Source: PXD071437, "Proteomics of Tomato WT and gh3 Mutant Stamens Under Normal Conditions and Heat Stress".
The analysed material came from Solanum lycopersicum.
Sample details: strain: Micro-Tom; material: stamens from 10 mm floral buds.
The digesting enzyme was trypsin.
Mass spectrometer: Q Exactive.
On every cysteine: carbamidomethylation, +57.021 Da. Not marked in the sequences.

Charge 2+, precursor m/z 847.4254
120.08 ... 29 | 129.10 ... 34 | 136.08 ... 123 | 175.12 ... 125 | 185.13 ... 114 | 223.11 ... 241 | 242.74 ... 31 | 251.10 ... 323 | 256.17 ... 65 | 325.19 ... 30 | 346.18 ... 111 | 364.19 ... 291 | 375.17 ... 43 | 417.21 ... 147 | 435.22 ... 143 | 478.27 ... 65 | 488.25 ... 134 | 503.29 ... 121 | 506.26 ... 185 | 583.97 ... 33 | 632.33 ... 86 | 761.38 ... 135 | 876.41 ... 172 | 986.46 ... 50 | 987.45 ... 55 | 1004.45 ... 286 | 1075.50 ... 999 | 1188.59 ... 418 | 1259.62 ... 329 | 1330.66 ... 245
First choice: SYLAAIAQDEESQLR
Posterior probability: 99%
Next best: none in contention
Mods: none; Matched intensity: 96%; Backbone bonds with an ion: 11 of 14; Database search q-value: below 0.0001; Taxon: Solanum lycopersicum; Precursor neutral mass: 1692.836 Da
What each peak is:
175.12 → y1 +R
503.29 → y4 +SQL
632.33 → y5 +E
761.38 → y6 +E
876.41 → y7 +D
1004.45 → y8 +Q
1075.50 → y9 +A
1188.59 → y10 +I
1259.62 → y11 +A
1330.66 → y12 +A
251.10 → b2 +SY
364.19 → b3 +L
435.22 → b4 +A
506.26 → b5 +A
986.46 → y8-H2O
987.45 → y8-NH3
346.18 → b3-H2O
417.21 → b4-H2O
488.25 → b5-H2O
223.11 → a2
478.27 → a5
185.13 → int. LA
256.17 → int. LAA
136.08 → Y immonium